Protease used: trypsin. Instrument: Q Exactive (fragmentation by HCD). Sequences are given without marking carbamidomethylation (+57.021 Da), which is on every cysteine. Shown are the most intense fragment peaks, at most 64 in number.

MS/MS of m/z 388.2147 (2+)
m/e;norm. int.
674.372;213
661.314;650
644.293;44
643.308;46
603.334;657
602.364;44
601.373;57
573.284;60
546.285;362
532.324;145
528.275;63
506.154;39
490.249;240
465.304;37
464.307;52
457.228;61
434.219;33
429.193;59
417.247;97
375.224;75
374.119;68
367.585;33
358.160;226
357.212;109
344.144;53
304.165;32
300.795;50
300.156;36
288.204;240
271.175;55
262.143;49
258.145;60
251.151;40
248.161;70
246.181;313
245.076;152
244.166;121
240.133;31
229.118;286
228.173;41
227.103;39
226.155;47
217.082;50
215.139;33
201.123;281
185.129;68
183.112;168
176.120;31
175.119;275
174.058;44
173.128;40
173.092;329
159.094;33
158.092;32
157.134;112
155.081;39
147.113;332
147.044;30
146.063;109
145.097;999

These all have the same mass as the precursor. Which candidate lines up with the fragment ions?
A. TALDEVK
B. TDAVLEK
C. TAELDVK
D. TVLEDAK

Selected: A, TALDEVK.

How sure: confident
Ions assigned: y1+ = 147.113 | y2+ = 246.181 | y3+ = 375.224 | y4+ = 490.249 | y5+ = 603.334 | y6+ = 674.372 | b2+ = 173.092 | y2-H2O+ = 228.173 | y3-H2O+ = 357.212 | b2-H2O+ = 155.081 | a2+ = 145.097 | int. AL-CO = 157.134 | int. AL = 185.129 | int. LD-CO = 201.123 | int. DE-CO = 217.082 | int. LD = 229.118 | int. DE = 245.076 | int. ALD = 300.156 | int. DEV = 344.144 | int. LDE = 358.160 | int. LDEV = 457.228